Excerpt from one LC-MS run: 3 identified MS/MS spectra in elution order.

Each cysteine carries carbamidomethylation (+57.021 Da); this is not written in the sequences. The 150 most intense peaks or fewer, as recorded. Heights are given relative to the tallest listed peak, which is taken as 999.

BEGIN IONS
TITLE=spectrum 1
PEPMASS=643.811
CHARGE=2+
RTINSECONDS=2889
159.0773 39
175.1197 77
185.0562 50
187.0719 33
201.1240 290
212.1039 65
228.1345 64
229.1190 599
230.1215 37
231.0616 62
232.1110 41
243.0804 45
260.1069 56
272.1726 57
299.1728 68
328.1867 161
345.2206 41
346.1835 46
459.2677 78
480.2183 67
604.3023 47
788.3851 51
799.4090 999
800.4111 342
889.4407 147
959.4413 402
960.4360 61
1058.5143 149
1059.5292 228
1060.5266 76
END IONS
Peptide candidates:
  VEVCPNELGNR	99%
Marked peaks: y1 = 175.1197, a2 = 201.1240, int(PN) = 212.1039, b2 = 229.1190, b2 iso1 = 230.1215, int(VC-CO) = 232.1110, int(VC) = 260.1069, b3 = 328.1867, y3 = 346.1835, y4 = 459.2677, y8 2+ = 480.2183, y7 = 799.4090, y7 iso1 = 800.4111, y8 = 959.4413, y8 iso1 = 960.4360, y9 = 1058.5143

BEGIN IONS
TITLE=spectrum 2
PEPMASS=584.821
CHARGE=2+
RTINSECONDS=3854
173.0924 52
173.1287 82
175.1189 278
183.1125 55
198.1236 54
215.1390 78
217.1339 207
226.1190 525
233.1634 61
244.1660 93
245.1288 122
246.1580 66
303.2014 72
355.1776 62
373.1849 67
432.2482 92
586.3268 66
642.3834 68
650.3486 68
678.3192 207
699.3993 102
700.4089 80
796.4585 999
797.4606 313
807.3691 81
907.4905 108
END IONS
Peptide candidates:
  FPQPGPIEGVK	99%
Marked peaks: int(PQ-CO) = 198.1236, a2 = 217.1339, int(PQ) = 226.1190, b2 = 245.1288, y3 = 303.2014, b3-H2O = 355.1776, b3 = 373.1849, y4 = 432.2482, y6 = 642.3834, y7 = 699.3993, y7 iso1 = 700.4089, y8 = 796.4585, y8 iso1 = 797.4606, y9-NH3 = 907.4905

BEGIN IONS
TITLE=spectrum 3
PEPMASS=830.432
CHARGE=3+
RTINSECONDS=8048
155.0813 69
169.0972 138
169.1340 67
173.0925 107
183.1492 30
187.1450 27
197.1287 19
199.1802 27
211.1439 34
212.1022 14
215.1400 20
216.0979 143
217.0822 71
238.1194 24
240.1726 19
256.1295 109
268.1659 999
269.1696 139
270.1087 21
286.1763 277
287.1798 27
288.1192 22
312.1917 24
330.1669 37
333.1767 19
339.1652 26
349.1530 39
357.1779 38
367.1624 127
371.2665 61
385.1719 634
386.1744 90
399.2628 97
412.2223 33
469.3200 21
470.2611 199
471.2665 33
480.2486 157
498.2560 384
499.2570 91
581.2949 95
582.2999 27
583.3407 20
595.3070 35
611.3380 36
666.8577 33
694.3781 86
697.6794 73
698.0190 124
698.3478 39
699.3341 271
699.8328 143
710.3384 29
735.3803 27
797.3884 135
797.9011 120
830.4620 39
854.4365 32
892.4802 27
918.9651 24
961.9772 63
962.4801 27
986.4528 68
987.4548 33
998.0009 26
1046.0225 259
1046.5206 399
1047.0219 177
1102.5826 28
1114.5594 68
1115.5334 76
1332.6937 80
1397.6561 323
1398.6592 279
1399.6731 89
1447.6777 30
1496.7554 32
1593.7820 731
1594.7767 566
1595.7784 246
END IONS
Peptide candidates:
  ATILPASEIPVPADKFEETFGEK	99%
Marked peaks: b2-H2O = 155.0813, int(PA) = 169.0972, int(PV-CO) = 169.1340, b2 = 173.0925, int(LP-CO) = 183.1492, int(TI-CO) = 187.1450, int(PV) = 197.1287, int(LP) = 211.1439, int(TI) = 215.1400, int(SE) = 217.0822, int(PAS-H2O) = 238.1194, int(PAS) = 256.1295, b3-H2O = 268.1659, b3-H2O iso1 = 269.1696, int(ASE-H2O) = 270.1087, b3 = 286.1763, b3 iso1 = 287.1798, int(ASE) = 288.1192, int(SEI) = 330.1669, y3 = 333.1767, a4 = 371.2665, int(PASE) = 385.1719, int(PASE) iso1 = 386.1744, b4 = 399.2628, int(PADK) = 412.2223, y4 = 480.2486, int(PASEI) = 498.2560, int(PASEI) iso1 = 499.2570, y5 = 581.2949, y5 iso1 = 582.2999, int(PASEIP) = 595.3070, y12 2+ = 699.3341, y12 2+ iso1 = 699.8328, y6 = 710.3384, y20 3+ = 735.3803, y14 2+ = 797.3884, y17 2+ = 961.9772, y17 2+ iso1 = 962.4801, y8 = 986.4528, y8 iso1 = 987.4548, y19 2+ = 1046.0225, y19 2+ iso1 = 1046.5206, y19 2+ iso2 = 1047.0219, y20 2+ = 1102.5826, y9 = 1114.5594, y12 = 1397.6561, y12 iso1 = 1398.6592, y12 iso2 = 1399.6731, y13 = 1496.7554, y14 = 1593.7820, y14 iso1 = 1594.7767, y14 iso2 = 1595.7784

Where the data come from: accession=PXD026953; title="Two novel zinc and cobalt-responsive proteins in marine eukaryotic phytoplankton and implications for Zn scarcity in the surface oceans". The study asks how marine diatoms respond at the proteome level to scarce zinc and cobalt, and identifies two Zn/Co responsive proteins (ZCRP-A and ZCRP-B). In this dataset, Thalassiosira pseudonana cultures grown with added zinc (no cobalt) or with a range of added cobalt (no zinc) were analysed by label-free global proteomics. The sample: organism: Thalassiosira pseudonana; strain: CCMP1335; material: whole cells; treatment: cobalt added (no zinc); time: log phase; medium: EDTA-buffered trace metal seawater medium. Proteins were digested with trypsin. Analysis was carried out on Q Exactive.